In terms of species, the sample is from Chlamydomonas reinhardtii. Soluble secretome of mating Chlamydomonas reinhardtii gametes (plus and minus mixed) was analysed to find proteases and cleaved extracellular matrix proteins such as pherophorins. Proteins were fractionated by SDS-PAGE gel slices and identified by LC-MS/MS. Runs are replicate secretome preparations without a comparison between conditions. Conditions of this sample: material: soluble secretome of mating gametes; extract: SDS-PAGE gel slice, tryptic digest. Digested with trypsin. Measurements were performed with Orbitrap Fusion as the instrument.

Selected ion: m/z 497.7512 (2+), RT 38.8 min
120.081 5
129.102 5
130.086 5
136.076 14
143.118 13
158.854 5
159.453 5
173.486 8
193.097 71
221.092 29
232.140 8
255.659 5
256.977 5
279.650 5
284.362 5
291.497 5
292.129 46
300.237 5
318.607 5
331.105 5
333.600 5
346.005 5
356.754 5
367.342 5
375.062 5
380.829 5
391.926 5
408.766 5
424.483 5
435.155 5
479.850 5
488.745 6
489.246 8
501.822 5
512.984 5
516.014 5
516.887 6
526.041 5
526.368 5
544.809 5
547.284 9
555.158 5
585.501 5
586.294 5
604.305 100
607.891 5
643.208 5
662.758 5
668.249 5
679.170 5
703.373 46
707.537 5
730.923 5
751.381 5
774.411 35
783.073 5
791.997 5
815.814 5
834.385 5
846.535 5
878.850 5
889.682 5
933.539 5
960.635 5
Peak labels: 136.076 is immonium Y, 193.097 is a2+, 221.092 is b2+, 232.140 is y2+, 292.129 is b3+, 488.745 is precursor-H2O++, 547.284 is y5+, 586.294 is y6-H2O+, 604.305 is y6+, 703.373 is y7+, 774.411 is y8+
Top candidate: GYAVGSVEGR (0.99)
Mods: none
Elemental formula: C42H67N13O15
Precursor mass error: -0.1 ppm
Share of listed intensity explained: 58%
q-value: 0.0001
Order not shown by the fragments: G1-Y2, S6-E8, G9-R10